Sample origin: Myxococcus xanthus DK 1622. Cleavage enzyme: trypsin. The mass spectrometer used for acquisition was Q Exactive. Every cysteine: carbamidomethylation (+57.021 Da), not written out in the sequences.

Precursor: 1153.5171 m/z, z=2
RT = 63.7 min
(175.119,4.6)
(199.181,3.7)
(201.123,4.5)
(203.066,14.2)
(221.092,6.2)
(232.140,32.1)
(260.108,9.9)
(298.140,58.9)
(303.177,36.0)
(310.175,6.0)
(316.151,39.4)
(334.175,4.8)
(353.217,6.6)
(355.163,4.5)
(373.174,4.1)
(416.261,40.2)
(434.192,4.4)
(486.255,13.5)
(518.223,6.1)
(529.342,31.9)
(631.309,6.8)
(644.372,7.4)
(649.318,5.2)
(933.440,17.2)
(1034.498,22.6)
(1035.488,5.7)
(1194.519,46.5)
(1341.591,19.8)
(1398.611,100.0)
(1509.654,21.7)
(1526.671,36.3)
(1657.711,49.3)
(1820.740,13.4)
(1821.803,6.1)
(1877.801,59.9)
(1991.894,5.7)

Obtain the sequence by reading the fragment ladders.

Precursor neutral mass is 2305.020 Da (m/z 1153.5171, charge state 2+).

Reading the y ions from the C-terminus, with water plus a proton (19.018) as the start:
y1 175.119: +156.101 = R
y2 232.140: +57.021 = G
y3 303.177: +71.037 = A
y4 416.261: +113.084 = L/I
y5 529.342: +113.081 = L/I
y6 644.372: +115.030 = D
y8 933.440: +289.068 = a gap that fits C(+57.02) + E (order open)
y9 1034.498: +101.058 = T
y10 1194.519: +160.021 = C(+57.02)
y11 1341.591: +147.072 = F
y12 1398.611: +57.020 = G
y13 1526.671: +128.060 = Q
y14 1657.711: +131.040 = M
y16 1877.801: +220.090 = a gap that fits G + Y (order open)
From the end of the y ladder to the whole peptide (MH+): 428.23 = residues not identified by this step

Starting from a proton (1.007), the b series reads from the N-terminus:
b2 203.066: +202.059 = a gap that fits A + M, or D + S (order open)
b3 316.151: +113.085 = L/I
b5 486.255: +170.104 = a gap that fits A + V, or G + L/I (order open)
b6 649.318: +163.063 = Y

Given the precursor mass, the b ion at 316.151 and the y ion at 1877.801 break bonds that are 113.08 apart: L/I
Given the precursor mass, the b ion at 486.255 and the y ion at 1877.801 break bonds that are 57.02 apart: G

Combined: {202.059}LLGYMQGFCT{289.068}DLLAGR. These steps give only the mass of each gap. Each L may be isoleucine.

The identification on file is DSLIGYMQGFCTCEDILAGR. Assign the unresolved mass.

The gap of 202.059 is DS, calculated 202.059.
The gap of 289.068 is C(+57.02)E, calculated 289.073.
Calculated mass 2305.018 Da; observed 2305.020 Da.

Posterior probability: 99%
Fragment ions: 175.119 = y1 +R, 232.140 = y2 +G, 303.177 = y3 +A, 416.261 = y4 +L, 529.342 = y5 +I, 644.372 = y6 +D, 933.440 = y8 +CE, 1034.498 = y9 +T, 1194.519 = y10 +C, 1341.591 = y11 +F, 1398.611 = y12 +G, 1526.671 = y13 +Q, 1657.711 = y14 +M, 1877.801 = y16 +GY, 203.066 = b2 +DS, 316.151 = b3 +L, 486.255 = b5 +IG, 649.318 = b6 +Y, 1509.654 = y13-NH3, 298.140 = b3-H2O, 631.309 = b6-H2O, 201.123 = int. SL, 221.092 = int. GY, 260.108 = int. MQ, 334.175 = int. IGY